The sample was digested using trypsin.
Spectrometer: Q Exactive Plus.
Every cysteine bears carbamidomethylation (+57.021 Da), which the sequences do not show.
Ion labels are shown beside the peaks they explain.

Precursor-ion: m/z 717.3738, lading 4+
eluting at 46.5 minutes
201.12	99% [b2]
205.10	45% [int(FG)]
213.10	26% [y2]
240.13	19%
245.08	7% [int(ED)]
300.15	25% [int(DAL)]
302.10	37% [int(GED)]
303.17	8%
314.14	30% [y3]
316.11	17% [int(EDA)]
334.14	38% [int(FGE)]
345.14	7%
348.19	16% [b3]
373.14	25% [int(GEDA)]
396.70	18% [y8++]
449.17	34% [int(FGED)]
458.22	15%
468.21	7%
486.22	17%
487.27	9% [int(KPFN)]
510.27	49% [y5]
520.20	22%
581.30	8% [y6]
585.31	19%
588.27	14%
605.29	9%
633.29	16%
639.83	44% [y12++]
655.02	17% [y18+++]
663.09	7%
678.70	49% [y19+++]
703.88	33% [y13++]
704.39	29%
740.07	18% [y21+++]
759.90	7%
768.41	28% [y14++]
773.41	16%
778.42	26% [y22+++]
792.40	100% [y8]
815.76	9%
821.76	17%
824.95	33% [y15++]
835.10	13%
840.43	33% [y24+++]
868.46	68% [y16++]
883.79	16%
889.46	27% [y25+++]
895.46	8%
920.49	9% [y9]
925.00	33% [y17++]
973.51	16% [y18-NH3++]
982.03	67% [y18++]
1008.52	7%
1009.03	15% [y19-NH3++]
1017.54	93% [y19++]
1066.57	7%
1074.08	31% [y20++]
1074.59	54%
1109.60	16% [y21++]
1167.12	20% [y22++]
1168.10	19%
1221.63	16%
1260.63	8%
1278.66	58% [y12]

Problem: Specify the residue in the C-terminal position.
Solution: H (histidine).

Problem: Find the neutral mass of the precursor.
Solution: Applying (m/z − 1.00728) × 4 yields 2865.466 Da.

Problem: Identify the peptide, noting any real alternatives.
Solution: SIFGEDALANLSIEKPFNKPNAPVTGH
Probability correct: 0.99

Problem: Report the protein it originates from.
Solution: Coatomer subunit beta (NEZAVI_LOCUS3390, A0A9P0H072), residues 929 to 955.

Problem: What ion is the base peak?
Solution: Peak m/z 792.40 -> y8: the last 8 residues (PNAPVTGH), charge 1+.

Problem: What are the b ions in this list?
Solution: b2 and b3.